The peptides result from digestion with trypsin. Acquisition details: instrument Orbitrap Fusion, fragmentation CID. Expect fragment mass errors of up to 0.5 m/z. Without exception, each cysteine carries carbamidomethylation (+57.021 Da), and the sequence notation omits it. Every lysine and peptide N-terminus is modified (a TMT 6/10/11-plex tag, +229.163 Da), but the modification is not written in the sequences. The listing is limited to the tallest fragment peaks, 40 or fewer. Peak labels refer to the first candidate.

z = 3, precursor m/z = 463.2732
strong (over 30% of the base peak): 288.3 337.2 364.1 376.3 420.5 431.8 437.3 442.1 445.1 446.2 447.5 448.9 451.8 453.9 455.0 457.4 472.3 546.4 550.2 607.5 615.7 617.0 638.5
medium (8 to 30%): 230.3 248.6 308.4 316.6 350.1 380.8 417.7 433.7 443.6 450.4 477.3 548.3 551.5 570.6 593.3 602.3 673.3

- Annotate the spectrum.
  y_4 (472.3) | y_10^2 (551.5) | b_4 (602.3) | b_5 (673.3) | b_5^2 (337.2) | b_6^2 (380.8) | b_10^2 (607.5) | prec-18^3 (457.4)

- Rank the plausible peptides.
  GIMAASRPLSR
Confidence: 98%
Other contenders: n/a